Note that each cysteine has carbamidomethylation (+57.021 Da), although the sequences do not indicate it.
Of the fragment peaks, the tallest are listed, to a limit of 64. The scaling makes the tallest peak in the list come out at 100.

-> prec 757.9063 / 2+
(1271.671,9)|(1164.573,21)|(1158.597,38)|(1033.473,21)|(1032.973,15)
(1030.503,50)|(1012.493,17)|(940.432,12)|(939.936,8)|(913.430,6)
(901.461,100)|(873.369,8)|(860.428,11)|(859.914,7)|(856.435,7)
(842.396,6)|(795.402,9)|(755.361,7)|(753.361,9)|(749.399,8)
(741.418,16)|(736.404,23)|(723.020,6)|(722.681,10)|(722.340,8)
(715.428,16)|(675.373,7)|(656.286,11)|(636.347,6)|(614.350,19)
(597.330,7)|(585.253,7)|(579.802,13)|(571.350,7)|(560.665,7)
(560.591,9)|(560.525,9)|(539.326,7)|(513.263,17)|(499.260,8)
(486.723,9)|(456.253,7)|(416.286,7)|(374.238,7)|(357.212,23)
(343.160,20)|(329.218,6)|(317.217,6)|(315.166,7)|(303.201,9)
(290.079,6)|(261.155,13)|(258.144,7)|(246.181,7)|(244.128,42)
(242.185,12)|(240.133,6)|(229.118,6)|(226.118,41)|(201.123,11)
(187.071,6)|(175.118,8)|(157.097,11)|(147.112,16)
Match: [Carbamyl]-SIIKEPESAAEAVK
How sure: firm
Modifications: carbamylation on the N-terminus
Precursor error: -0.5 ppm
Explained intensity: 52%
Source protein: ATP-dependent clpX-like chaperone, mitochondrial (CLPX, O76031)
Position in protein: 145-158
Observed mass: 1513.798 Da
What each peak is: y1 (147.112), b2-H2O (226.118), int. KE-H2O (240.133), int. IK (242.185), b2 (244.128), y2 (246.181), int. KE (258.144), y3 (317.217), a3 (329.218), int. AAEA (343.160), b3 (357.212), y11++ (579.802), int. PESAAE (585.253), b5 (614.350), y12++ (636.347), p-NH3++ (749.399), y9 (901.461), y10-H2O (1012.493), y10 (1030.503), y11 (1158.597), y12 (1271.671)

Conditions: Species of origin: Homo sapiens. Experimental condition: strain: NB4; material: cells; medium: RPMI-1640; method: label-free nanoLC-MS/MS, Q Exactive, Top10 HCD. Enzyme used for proteolysis: trypsin. Fragmentation used: HCD.